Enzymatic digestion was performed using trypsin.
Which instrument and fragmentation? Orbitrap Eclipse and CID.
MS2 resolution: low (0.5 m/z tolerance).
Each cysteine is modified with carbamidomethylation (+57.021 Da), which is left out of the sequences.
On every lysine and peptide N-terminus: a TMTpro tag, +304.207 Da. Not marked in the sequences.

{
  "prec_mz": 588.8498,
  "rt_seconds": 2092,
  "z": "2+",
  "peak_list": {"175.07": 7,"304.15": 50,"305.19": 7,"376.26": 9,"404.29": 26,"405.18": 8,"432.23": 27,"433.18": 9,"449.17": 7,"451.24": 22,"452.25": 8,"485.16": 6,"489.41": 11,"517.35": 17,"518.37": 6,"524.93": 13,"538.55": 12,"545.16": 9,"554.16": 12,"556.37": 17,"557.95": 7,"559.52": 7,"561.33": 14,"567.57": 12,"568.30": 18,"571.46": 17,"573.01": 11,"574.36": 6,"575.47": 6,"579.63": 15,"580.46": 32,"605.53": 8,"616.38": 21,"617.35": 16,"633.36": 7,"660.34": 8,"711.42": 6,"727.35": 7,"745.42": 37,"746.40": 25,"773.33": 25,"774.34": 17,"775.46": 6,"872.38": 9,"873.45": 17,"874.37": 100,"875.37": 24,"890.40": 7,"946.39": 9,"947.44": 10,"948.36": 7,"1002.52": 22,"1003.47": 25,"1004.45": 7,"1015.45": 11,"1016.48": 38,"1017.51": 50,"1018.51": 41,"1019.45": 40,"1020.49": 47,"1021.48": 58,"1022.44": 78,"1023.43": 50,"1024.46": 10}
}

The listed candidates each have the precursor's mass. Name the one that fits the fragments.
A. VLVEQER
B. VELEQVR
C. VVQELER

The peptide is VLVEQER (A).

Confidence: 99%
Assignments: y1 175.07, y2 304.15, a1 376.26, b1 404.29, b1 M+1 405.18, y3 432.23, y3 M+1 433.18, a2 489.41, b2 517.35, b2 M+1 518.37, y4 561.33, b3 616.38, y5 660.34, b4-H2O 727.35, b4 745.42, y6 773.33, b5 873.45, b6 1002.52